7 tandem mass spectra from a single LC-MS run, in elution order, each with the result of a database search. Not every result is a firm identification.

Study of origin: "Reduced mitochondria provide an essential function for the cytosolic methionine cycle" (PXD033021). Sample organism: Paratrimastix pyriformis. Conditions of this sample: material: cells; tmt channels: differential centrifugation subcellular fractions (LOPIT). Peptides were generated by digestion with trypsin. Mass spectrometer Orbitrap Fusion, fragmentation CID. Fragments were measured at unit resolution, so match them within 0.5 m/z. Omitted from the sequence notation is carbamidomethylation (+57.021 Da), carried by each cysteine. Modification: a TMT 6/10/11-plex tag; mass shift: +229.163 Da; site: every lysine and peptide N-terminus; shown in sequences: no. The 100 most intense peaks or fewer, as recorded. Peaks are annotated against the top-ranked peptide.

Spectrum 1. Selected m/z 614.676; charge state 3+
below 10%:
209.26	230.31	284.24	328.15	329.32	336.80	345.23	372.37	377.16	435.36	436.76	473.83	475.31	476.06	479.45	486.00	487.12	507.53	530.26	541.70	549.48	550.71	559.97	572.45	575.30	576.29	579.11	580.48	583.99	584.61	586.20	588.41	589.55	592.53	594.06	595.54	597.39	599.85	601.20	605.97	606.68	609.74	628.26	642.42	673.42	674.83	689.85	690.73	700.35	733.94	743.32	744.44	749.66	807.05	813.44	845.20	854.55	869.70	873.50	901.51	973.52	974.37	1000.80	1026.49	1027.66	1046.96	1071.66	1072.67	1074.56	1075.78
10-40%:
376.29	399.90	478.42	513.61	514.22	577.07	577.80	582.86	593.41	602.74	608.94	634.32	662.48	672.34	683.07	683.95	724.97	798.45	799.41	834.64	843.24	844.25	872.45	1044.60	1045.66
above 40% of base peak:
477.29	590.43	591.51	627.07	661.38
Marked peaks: 376.29 = y1 +K, 477.29 = y2 +T, 590.43 = y3 +L, 661.38 = y4 +A, 798.45 = y5 +H, 399.90 = y5 2+, 486.00 = y7 2+ +TA, 345.23 = b1 +N[+0.9840], 530.26 = b4 +GGA, 601.20 = b5 +A, 672.34 = b6 +A, 743.32 = b7 +A, 372.37 = b7 2+, 872.45 = b8 +E, 973.52 = b9 +T, 1044.60 = b10 +A, 591.51 = b11 2+ +H, 627.07 = b12 2+ +A, 733.94 = b14 2+ +LT, 1026.49 = b10-H2O, 724.97 = b14-H2O 2+, 608.94 = p-H2O 3+, 377.16 = y1 M+1, 662.48 = y4 M+1, 673.42 = b6 M+1, 744.44 = b7 M+1, 799.41 = y5 M+1, 873.50 = b8 M+1, 974.37 = b9 M+1, 1027.66 = b10-H2O M+1, 1045.66 = b10 M+1
Putative peptide: N[+0.9840]GGAAAAETAHALTK (prob. 98%)

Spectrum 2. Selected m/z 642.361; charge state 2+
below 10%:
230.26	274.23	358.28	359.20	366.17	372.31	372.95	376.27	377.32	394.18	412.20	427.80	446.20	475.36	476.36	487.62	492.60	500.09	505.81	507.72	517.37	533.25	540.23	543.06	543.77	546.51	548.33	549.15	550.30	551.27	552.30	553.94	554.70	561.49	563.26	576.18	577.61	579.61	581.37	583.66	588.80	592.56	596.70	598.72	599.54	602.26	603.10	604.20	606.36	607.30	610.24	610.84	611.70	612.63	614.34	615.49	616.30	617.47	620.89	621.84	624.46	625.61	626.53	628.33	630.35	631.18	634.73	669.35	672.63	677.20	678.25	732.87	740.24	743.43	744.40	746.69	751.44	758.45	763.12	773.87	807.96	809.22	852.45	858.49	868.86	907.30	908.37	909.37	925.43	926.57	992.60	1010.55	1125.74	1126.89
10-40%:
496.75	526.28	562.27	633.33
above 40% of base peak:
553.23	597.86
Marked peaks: 274.23 = y3 +LAA, 533.25 = y6 +TGT, 758.45 = y8 +PQ, 926.57 = y10 +PA, 358.28 = b2 +GA, 526.28 = b4 +PA, 751.44 = b6 +PQ, 852.45 = b7 +T, 1010.55 = b9 +GT, 606.36 = b5-NH3, 633.33 = p-H2O 2+
Putative peptide: GAPAPQTGTLAA (prob. 75%)

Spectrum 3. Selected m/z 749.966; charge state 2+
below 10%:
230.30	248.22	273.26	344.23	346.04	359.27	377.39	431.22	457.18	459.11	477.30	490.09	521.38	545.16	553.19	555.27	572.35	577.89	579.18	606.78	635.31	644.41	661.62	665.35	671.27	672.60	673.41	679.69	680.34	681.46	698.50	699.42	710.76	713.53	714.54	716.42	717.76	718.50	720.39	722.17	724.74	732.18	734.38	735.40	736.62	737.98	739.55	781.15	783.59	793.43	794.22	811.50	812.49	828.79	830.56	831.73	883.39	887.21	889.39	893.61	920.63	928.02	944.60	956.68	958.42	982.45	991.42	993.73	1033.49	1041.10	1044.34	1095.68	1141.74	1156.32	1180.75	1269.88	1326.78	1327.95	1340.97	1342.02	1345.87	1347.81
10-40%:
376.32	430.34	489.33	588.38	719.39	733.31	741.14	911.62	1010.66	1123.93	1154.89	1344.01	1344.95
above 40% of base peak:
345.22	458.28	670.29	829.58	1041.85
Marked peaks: 376.32 = y1 +K, 489.33 = y2 +I, 588.38 = y3 +V, 716.42 = y4 +Q, 829.58 = y5 +L, 944.60 = y6 +N[+0.9840], 1041.85 = y7 +P, 1154.89 = y8 +I, 345.22 = b1 +D, 458.28 = b2 +I, 670.29 = b4 +PN[+0.9840], 783.59 = b5 +L, 911.62 = b6 +Q, 1010.66 = b7 +V, 1123.93 = b8 +I, 699.42 = y4-NH3, 430.34 = a2, 741.14 = p-H2O 2+, 377.39 = y1 M+1, 459.11 = b2 M+1, 671.27 = b4 M+1, 830.56 = y5 M+1
Putative peptide: DIPN[+0.9840]LQVIK (prob. 99%)

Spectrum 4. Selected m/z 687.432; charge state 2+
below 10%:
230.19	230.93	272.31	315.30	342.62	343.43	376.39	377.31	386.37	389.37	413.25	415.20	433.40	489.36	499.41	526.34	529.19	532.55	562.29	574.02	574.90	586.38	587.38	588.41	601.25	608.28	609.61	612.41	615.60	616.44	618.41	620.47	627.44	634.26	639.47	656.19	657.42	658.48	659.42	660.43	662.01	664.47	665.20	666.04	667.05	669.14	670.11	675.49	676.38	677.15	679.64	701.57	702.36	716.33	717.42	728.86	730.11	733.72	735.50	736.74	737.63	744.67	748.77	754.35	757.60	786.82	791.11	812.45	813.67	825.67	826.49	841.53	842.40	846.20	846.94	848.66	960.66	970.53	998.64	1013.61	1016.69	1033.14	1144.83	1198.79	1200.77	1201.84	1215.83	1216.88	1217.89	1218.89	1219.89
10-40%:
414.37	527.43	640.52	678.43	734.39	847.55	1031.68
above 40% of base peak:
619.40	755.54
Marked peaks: 376.39 = y1 +K, 562.29 = y2 +W, 619.40 = y3 +G, 734.39 = y4 +N[+0.9840], 847.55 = y5 +L, 960.66 = y6 +I, 1031.68 = y7 +A, 343.43 = b1 +L, 414.37 = b2 +A, 527.43 = b3 +I, 640.52 = b4 +L, 755.54 = b5 +N[+0.9840], 812.45 = b6 +G, 998.64 = b7 +W, 737.63 = b5-H2O, 315.30 = a1, 499.41 = a3, 678.43 = p-H2O 2+, 377.31 = y1 M+1, 415.20 = b2 M+1, 620.47 = y3 M+1, 735.50 = y4 M+1, 848.66 = y5 M+1
Putative peptide: LAILN[+0.9840]GWK (prob. 99%)

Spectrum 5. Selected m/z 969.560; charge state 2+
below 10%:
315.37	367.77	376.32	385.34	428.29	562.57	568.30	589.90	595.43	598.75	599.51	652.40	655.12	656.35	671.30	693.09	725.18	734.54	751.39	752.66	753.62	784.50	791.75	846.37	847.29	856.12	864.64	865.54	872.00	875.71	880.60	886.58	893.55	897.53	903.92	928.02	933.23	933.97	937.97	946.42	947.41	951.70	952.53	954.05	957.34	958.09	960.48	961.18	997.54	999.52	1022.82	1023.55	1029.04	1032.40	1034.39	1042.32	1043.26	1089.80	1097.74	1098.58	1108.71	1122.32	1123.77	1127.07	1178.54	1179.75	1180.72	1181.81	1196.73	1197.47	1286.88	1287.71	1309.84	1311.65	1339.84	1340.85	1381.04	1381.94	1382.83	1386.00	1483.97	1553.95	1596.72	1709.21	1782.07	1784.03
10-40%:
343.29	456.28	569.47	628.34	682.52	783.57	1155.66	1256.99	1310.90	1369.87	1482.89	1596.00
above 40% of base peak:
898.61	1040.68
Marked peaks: 385.34 = y3 +PIR, 628.34 = y5 +NQ[+0.9840], 1040.68 = y9, 1155.66 = y10 +D, 1256.99 = y11 +T, 1369.87 = y12 +L, 1482.89 = y13 +I, 1596.00 = y14 +L, 343.29 = b1 +L, 456.28 = b2 +L, 569.47 = b3 +I, 682.52 = b4 +L, 783.57 = b5 +T, 898.61 = b6 +D, 1108.71 = b8 +PL, 1310.90 = b10 +SD, 1553.95 = b12 +NQ[+0.9840], 1023.55 = y9-NH3, 880.60 = b6-H2O, 315.37 = a1, 428.29 = a2, 784.50 = b5 M+1, 1483.97 = y13 M+1
Putative peptide: LLILTDPLSDNQ[+0.9840]PIR (prob. 75%); LLILTDPLSDN[+0.9840]QPIR (prob. 20%)
The doubt is over which residue is modified.

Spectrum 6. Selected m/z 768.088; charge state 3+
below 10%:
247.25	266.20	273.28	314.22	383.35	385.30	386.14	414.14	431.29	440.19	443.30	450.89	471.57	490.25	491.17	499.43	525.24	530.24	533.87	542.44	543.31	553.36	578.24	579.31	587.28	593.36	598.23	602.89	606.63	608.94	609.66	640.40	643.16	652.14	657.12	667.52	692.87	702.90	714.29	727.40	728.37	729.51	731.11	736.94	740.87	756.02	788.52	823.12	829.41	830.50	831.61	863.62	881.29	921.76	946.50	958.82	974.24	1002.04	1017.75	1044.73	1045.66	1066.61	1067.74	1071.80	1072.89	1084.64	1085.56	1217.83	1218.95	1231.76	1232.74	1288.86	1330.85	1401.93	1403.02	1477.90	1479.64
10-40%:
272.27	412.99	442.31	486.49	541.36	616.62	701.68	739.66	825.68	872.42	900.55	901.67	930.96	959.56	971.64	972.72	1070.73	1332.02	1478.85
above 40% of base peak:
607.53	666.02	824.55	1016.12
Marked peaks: 272.27 = y2 +PR, 385.30 = y3 +I, 442.31 = y4 +G, 541.36 = y5 +V, 640.40 = y6 +V, 727.40 = y7 +S, 824.55 = y8 +P, 412.99 = y8 2+, 971.64 = y9 +F, 486.49 = y9 2+, 1070.73 = y10 +V, 1217.83 = y11 +F, 701.68 = y13 2+ +PS, 542.44 = b4, 829.41 = b7 +GDD, 900.55 = b8 +A, 1084.64 = b10 +PS, 1231.76 = b11 +F, 616.62 = b11 2+, 1330.85 = b12 +V, 666.02 = b12 2+, 1477.90 = b13 +F, 739.66 = b13 2+, 930.96 = b17 2+, 1066.61 = b10-H2O, 533.87 = b10-H2O 2+, 607.53 = b11-H2O 2+, 657.12 = b12-H2O 2+, 921.76 = b17-H2O 2+, 386.14 = y3 M+1, 543.31 = b4 M+1, 825.68 = y8 M+1, 830.50 = b7 M+1, 901.67 = b8 M+1, 1067.74 = b10-H2O M+1, 1071.80 = y10 M+1, 1085.56 = b10 M+1, 1232.74 = b11 M+1, 1478.85 = b13 M+1
Putative peptide: AGLAGDDAPSFVFPSVVGIPR with an M+1 precursor (prob. 99%)

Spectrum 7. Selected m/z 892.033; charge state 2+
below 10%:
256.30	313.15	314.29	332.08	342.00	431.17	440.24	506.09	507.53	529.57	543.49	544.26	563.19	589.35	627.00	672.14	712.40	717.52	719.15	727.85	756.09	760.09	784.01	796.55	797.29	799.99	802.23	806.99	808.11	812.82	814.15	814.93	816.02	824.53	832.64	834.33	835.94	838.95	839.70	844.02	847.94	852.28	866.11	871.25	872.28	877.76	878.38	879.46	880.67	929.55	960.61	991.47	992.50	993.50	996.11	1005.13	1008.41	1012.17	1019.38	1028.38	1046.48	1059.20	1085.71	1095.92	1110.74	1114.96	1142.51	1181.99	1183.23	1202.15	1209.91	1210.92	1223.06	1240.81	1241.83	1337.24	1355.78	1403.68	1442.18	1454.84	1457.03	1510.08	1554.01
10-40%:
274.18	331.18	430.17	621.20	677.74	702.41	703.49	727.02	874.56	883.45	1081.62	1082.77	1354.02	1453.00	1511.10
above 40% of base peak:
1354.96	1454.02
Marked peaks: 274.18 = y3 +PSA, 331.18 = y4 +G, 430.17 = y5 +V, 543.49 = y6 +I, 1081.62 = y11, 702.41 = b4, 1240.81 = b9, 1354.02 = b10 +I, 1453.00 = b11 +V, 1510.08 = b12 +G, 313.15 = y4-H2O, 431.17 = y5 M+1, 1241.83 = b9 M+1
Putative peptide: LVFIPIN[+0.9840]NVIVGPSA (prob. 60%); LVFIPINN[+0.9840]VIVGPSA (prob. 35%)
The doubt is over which residue is modified.